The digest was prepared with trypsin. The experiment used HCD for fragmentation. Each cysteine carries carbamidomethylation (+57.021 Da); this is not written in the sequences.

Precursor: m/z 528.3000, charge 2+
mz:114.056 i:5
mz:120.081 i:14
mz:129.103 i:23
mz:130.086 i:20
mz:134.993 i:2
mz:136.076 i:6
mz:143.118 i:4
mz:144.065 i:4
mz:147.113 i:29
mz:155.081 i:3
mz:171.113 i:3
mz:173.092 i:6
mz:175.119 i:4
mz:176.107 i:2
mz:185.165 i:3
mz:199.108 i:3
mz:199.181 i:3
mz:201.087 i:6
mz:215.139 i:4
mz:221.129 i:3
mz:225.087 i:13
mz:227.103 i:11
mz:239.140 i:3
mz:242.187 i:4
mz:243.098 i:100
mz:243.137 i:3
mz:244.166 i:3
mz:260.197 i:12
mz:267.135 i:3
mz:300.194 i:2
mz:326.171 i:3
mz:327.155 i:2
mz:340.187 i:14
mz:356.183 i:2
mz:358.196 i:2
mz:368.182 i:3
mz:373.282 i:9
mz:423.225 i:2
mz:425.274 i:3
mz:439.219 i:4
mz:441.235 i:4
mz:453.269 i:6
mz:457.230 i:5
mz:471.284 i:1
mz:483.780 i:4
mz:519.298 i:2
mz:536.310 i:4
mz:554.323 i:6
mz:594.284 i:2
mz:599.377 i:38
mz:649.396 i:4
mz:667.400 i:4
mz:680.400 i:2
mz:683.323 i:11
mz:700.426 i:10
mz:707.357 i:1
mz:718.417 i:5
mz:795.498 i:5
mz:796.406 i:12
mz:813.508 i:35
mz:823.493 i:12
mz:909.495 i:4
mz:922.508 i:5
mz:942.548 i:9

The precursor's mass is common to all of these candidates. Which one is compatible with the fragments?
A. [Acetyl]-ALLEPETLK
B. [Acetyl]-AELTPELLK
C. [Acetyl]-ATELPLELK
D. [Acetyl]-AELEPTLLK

Final answer: B, [Acetyl]-AELTPELLK.

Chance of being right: 90%
Peak labels: 114.056 (b1), 129.103 (y1-H2O), 130.086 (y1-NH3), 147.113 (y1), 171.113 (int TP-CO), 199.108 (int TP), 215.139 (int LT), 225.087 (b2-H2O), 227.103 (int PE), 242.187 (y2-H2O), 243.098 (b2), 243.137 (int EL), 260.197 (y2), 300.194 (y5 2+), 340.187 (int PEL), 356.183 (b3), 373.282 (y3), 439.219 (b4-H2O), 441.235 (int ELTP), 453.269 (int PELL), 457.230 (b4), 519.298 (parent-H2O 2+), 599.377 (y5), 683.323 (b6), 700.426 (y6), 795.498 (y7-H2O), 796.406 (b7), 813.508 (y7), 909.495 (b8), 942.548 (y8)